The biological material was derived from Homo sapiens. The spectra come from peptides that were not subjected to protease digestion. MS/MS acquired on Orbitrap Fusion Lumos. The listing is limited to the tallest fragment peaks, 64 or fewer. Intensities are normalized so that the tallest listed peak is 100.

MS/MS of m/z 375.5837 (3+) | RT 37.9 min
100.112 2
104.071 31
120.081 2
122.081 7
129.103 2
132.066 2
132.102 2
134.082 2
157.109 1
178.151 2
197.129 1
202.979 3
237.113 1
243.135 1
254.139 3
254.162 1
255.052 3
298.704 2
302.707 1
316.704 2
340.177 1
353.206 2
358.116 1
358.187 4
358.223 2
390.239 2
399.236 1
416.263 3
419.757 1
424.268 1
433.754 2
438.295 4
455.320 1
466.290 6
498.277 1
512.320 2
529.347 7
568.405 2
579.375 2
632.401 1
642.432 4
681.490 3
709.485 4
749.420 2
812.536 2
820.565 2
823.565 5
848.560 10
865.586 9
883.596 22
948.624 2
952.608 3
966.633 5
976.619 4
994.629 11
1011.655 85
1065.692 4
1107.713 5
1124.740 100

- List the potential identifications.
  RRGILIRQL (99%)

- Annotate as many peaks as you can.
  y(1) at 132.10 | y(3) at 416.26 | y(4) at 529.35 | y(5) at 642.43 | y(7) at 812.54 | b(2)++ at 157.11 | b(5)++ at 298.70 | b(6) at 709.49 | b(7) at 865.59 | y(2)-NH3 at 243.14 | y(3)-NH3 at 399.24 | y(4)-NH3 at 512.32 | b(3)-NH3 at 353.21 | b(4)-NH3 at 466.29 | b(5)-NH3 at 579.38 | b(7)-NH3 at 848.56 | b(8)-NH3 at 976.62 | a(6) at 681.49 | precursor at 1124.74